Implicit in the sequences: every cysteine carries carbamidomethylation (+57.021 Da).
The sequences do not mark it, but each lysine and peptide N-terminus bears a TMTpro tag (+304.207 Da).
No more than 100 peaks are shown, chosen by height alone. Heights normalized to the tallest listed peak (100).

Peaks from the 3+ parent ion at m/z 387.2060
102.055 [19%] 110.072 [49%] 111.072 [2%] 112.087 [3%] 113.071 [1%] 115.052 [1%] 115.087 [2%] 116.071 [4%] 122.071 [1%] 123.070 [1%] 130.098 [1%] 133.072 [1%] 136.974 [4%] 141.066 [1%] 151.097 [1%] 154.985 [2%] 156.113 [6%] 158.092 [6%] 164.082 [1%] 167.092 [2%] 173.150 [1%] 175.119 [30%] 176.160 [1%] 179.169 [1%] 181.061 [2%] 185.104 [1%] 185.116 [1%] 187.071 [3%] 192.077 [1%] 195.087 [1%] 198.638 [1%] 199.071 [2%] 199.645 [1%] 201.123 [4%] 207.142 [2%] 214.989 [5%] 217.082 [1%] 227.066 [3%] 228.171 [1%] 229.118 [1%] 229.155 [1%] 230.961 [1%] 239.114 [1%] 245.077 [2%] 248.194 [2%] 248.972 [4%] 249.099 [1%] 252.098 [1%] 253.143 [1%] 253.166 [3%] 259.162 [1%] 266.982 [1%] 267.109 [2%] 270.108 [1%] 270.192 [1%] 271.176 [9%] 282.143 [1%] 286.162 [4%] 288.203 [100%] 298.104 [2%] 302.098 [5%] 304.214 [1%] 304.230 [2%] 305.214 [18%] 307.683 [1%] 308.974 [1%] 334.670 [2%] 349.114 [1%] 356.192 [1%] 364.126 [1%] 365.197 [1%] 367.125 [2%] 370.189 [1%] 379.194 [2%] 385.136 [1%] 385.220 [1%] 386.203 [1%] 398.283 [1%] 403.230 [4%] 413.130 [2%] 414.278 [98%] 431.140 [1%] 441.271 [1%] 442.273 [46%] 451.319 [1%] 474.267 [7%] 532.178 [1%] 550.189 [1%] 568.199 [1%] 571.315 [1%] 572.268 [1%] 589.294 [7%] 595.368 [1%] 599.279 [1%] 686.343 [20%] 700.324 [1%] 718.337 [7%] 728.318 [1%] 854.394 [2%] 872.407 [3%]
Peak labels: 175.119 = y(1)+ +R | 288.203 = y(2)+ +I | 403.230 = y(3)+ +D | 474.267 = y(4)+ +A | 589.294 = y(5)+ +D | 718.337 = y(6)+ +E | 442.273 = b(1)+ +H | 571.315 = b(2)+ +E | 286.162 = b(2)++ | 686.343 = b(3)+ +D | 379.194 = b(4)++ +A | 872.407 = b(5)+ +D | 158.092 = y(1)-NH3+ | 270.192 = y(2)-H2O+ | 271.176 = y(2)-NH3+ | 385.220 = y(3)-H2O+ | 572.268 = y(5)-NH3+ | 700.324 = y(6)-H2O+ | 334.670 = b(3)-H2O++ | 370.189 = b(4)-H2O++ | 854.394 = b(5)-H2O+ | 414.278 = a(1)+ | 187.071 = int DA | 201.123 = int DI-CO | 217.082 = int ED-CO | 227.066 = int ED-H2O | 229.118 = int DI | 245.077 = int ED | 302.098 = int DAD | 431.140 = int EDAD | 102.055 = imm E | 110.072 = imm H | 112.087 = imm R-NH3 | 305.214 = tag ion
Possible peptides:
1) HEDADIR, probability 99%
Chemical formula: C42[13C]7H79N13[15N]2O17 | Matched intensity: 84% | Cleavages seen: 6 of 6 | Residues the ladder does not order: none

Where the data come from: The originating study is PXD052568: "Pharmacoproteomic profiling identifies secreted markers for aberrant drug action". The sample material stems from Homo sapiens. Secretome or cell samples prepared by SP3 with trypsin/LysC digestion, TMT or TMTpro labelling, and high-pH reversed-phase fractionation. Nano-LC C18 (50 cm) separation, data-dependent HCD on Q Exactive or Orbitrap Fusion Lumos. The sample: strain: HepaRG. The digest was prepared with trypsin.